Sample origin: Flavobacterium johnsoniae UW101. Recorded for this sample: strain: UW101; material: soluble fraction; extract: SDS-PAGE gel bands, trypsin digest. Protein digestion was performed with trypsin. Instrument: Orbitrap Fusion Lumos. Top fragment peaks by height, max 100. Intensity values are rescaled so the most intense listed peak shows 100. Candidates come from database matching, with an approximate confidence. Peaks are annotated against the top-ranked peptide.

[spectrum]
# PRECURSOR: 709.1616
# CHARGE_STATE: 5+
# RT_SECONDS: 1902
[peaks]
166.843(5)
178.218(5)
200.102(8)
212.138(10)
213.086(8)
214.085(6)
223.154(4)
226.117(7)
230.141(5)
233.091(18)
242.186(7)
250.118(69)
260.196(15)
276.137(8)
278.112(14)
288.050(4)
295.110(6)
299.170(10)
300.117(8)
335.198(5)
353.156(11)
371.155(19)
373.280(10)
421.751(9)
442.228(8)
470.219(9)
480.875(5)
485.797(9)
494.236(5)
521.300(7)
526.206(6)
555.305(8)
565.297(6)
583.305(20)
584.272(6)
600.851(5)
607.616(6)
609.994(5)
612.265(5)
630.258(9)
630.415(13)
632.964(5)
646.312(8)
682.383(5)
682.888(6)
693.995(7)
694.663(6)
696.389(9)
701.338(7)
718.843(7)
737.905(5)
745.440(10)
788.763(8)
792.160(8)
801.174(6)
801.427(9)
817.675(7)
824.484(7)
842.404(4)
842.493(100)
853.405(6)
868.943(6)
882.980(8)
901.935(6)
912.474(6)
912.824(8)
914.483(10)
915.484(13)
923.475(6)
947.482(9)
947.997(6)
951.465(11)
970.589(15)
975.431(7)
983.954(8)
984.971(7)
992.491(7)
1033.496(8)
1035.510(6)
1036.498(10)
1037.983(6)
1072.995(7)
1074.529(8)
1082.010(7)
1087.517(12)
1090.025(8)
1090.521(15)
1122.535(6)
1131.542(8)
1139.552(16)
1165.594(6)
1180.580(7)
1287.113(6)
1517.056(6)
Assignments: y2 = 260.20, y3 = 373.28, y6 = 630.42, y7 = 745.44, y8 = 842.49, y8++ = 421.75, y9 = 970.59, y9++ = 485.80, y12++ = 682.38, b2 = 278.11, b5 = 630.26, b17+++ = 694.00, b18++ = 1090.03, b19++ = 1139.55, y2-H2O = 242.19, y8-H2O = 824.48, a2 = 250.12, internal-PDS = 300.12, internal-TNH = 353.16, internal-PDSA = 371.16, internal-PDSAV = 470.22, internal-NHIE = 494.24, internal-PDSAVL = 583.31, y12++ isotope = 682.89, b18++ isotope = 1090.52
Rank 1: NYTNHIEELKNERPDEPVVFM(ox)KPDSAVLLK - 90%
Calculated mass: 3540.7923 Da | Matched intensity: 46% | Protein match: Fumarylacetoacetate (FAA) hydrolase (Fjoh_4986, A5F9Y5) | Species: Flavobacterium johnsoniae | Order not shown by the fragments: N1-Y2, T3-H5, I6-P17, F20-M21, S25-V27, L29-K30